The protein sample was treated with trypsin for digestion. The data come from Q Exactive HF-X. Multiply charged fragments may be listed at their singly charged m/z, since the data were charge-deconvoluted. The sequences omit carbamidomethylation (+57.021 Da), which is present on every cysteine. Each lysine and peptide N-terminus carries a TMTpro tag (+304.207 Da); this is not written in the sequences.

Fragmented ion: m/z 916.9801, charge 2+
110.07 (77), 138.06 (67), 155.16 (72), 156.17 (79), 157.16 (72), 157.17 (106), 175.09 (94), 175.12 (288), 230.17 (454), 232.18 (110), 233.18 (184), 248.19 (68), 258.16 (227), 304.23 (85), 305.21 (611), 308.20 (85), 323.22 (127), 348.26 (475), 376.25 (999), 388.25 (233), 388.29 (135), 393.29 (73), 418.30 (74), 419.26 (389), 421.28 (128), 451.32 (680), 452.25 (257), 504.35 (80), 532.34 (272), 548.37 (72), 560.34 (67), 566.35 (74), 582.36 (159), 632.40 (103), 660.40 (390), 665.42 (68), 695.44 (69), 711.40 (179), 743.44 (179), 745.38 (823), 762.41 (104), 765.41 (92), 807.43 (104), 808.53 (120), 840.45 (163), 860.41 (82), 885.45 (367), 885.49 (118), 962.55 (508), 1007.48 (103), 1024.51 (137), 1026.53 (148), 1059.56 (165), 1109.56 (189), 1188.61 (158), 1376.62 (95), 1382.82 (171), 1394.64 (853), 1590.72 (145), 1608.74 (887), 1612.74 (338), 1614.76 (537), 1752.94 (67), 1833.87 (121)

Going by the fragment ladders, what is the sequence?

The precursor ion at m/z 916.9801 carries charge 2+, so its neutral mass is 1831.946 Da.

In the y series, reading runs from the C-terminus and begins at water plus a proton (19.018):
y1 451.32: +432.30 = K(+304.21)
y2 582.36: +131.04 = M
y3 711.40: +129.04 = E
y4 840.45: +129.05 = E
y5 1026.53: +186.08 = W
Intact peptide (MH+) less the final y ion: 806.42 = a stretch that the mass alone does not identify

b series from the N-terminal end, starting value H+ (1.007):
b1 419.26: +418.25 = N with the terminal +304.21
b2 532.34: +113.08 = L/I
b3 660.40: +128.06 = Q
b4 807.43: +147.03 = M(+15.99)

The match is the peptide NLQM[Oxidation]WEEMK. Its calculated mass is 1831.946 Da. The ladders do not distinguish L from I.

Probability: 0.99
Assignments:
451.32  y1
582.36  y2
711.40  y3
840.45  y4
1026.53  y5
419.26  b1
532.34  b2
660.40  b3
807.43  b4
1109.56  y6-CH4SO
743.44  b4-CH4SO
504.35  a2
632.40  a3
305.21  cleaved tag